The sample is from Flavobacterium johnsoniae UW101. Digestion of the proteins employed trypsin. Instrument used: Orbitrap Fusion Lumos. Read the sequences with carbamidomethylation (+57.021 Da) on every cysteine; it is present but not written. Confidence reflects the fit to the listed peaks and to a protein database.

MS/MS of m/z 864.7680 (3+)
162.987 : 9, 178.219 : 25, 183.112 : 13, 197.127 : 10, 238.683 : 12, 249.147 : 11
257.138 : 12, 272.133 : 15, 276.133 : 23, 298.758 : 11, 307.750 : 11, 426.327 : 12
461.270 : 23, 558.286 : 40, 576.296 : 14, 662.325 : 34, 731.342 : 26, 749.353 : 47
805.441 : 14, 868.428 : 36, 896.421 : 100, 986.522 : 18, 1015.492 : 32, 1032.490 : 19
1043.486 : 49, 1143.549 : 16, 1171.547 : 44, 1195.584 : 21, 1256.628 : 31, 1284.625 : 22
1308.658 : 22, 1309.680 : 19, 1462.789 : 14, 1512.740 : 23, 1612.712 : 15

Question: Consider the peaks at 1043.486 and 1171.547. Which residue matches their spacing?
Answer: Between the peaks lies a gap of 128.061, matching glutamine (Q), for which the residue mass is 128.059.

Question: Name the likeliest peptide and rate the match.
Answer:
* RDQYVSFFQLLDQFTKDNSIK, 0.99

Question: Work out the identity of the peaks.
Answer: y4 = 461.270, y5 = 576.296, y7 = 805.441, y10 = 1195.584, y11 = 1308.658, b2 = 272.133, b5 = 662.325, b6 = 749.353, b7 = 896.421, b8 = 1043.486, b9 = 1171.547, b10 = 1284.625, b12 = 1512.740, y5-H2O = 558.286, b6-H2O = 731.342, a7 = 868.428, a8 = 1015.492, a9 = 1143.549, a10 = 1256.628, int(FQ) = 276.133

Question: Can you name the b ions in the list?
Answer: b2, b5, b6, b7, b8, b9, b10 and b12.

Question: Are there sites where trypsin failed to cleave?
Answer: 2, namely after R1 and K16.